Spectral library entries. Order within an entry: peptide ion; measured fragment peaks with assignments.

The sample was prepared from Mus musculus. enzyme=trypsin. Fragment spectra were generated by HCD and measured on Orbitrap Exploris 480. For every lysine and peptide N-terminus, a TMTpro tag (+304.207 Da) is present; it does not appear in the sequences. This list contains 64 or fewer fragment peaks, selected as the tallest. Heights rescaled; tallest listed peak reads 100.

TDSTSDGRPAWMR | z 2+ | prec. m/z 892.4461
158.093 5 y1-NH3
159.093 5 W immonium
175.120 35 y1
226.608 39
226.616 9
230.172 14
305.216 10 whole tag
355.178 7 int. PAW
418.301 7
437.232 19 y7++
461.344 5
487.323 8
492.242 5 y3
521.292 35 b2
548.377 13
602.344 15
623.298 6 y11-H2O++
632.302 48 y11++
643.304 7 y5-NH3
660.332 42 y5
709.375 4 b4
717.354 30
805.389 6 b12++
813.423 10
814.393 37
831.435 14
843.982 5
856.429 30 y7-NH3
861.429 6
862.428 22
870.432 11
871.432 17
873.457 70 y7
874.929 16
883.440 46 p-H2O++
883.935 100 p-NH3++
911.433 60 b6
953.448 5
971.458 6 y8-NH3
1107.497 8
1124.557 11 b8
1245.587 8 y11-H2O
1246.575 12 y11-NH3
1263.603 11 y11
1361.597 5 y12-NH3
1452.642 5
1454.650 8
1470.654 6
1471.657 7
1472.663 12
1563.713 4
1567.723 12
1569.721 10
1581.772 9
1584.739 5
1586.745 9
1591.739 5
1592.730 6 b12-NH3
1605.722 7
1609.747 14
1610.747 24
1611.742 26
1627.765 11
1628.763 14
Confidence: confident, 99%